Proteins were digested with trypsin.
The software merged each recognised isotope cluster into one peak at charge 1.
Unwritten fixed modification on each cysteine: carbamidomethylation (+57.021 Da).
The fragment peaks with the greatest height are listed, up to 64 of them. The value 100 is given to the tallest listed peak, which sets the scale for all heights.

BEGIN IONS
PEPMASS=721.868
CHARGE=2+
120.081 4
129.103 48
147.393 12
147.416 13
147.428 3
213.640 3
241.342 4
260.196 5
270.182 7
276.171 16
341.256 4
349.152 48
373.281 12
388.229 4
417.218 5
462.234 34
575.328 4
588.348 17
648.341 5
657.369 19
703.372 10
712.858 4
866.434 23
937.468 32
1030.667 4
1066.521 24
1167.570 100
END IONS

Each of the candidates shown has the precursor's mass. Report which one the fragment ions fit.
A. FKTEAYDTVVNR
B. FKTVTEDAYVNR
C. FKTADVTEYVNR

Answer: A

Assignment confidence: firm, 99%
Identified fragments: 120.081 [imm F]; 276.171 [b2]; 388.229 [y3]; 588.348 [y5]; 648.341 [y11++]; 703.372 [y6]; 712.858 [precursor-H2O++]; 866.434 [y7]; 937.468 [y8]; 1066.521 [y9]; 1167.570 [y10]